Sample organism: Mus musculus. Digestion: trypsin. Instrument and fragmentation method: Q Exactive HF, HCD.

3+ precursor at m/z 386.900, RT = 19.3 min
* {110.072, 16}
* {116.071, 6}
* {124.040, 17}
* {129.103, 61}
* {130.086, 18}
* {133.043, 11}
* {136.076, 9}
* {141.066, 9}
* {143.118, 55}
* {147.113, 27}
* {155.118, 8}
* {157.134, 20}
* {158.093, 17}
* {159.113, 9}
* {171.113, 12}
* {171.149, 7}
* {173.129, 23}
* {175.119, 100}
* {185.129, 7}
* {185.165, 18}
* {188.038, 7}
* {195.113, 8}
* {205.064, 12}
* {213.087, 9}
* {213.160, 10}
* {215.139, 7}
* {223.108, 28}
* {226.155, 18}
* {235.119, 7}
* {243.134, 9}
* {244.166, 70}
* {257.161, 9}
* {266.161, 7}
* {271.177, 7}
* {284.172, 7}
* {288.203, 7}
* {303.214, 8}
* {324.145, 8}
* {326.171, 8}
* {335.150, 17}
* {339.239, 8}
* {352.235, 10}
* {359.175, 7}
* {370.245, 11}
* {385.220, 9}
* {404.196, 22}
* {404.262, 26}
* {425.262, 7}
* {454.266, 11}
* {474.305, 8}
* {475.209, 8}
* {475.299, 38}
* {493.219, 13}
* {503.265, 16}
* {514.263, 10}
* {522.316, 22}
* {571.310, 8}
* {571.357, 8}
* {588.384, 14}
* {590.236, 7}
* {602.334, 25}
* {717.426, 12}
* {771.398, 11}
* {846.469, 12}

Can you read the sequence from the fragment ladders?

The precursor ion (m/z 386.900, charge 3+) has a neutral mass of 1157.678 Da.

In the y series, reading runs from the C-terminus and begins at water plus a proton (19.018):
y1 175.119: +156.101 = R
y2 303.214: +128.095 = K
y3 404.262: +101.048 = T
y4 475.299: +71.037 = A
y5 588.384: +113.085 = L/I
y6 717.426: +129.042 = E
y7 846.469: +129.043 = E
How far from the last y ion to MH+? 312.22 = perhaps R + R

The steps fix <312.22>EELATKR, where a mass stands for residues that they leave open. Each L may be isoleucine.

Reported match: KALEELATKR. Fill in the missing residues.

KAL accounts for the 312.22 gap (calc. 312.216).
Its calculated mass is 1157.677 Da, and the precursor gives 1157.678.

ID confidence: near certain
Assigned peaks: 175.119: y1 +R, 303.214: y2 +K, 404.262: y3 +T, 475.299: y4 +A, 588.384: y5 +L, 717.426: y6 +E, 846.469: y7 +E, 571.310: b5, 158.093: y1-NH3, 571.357: y5-NH3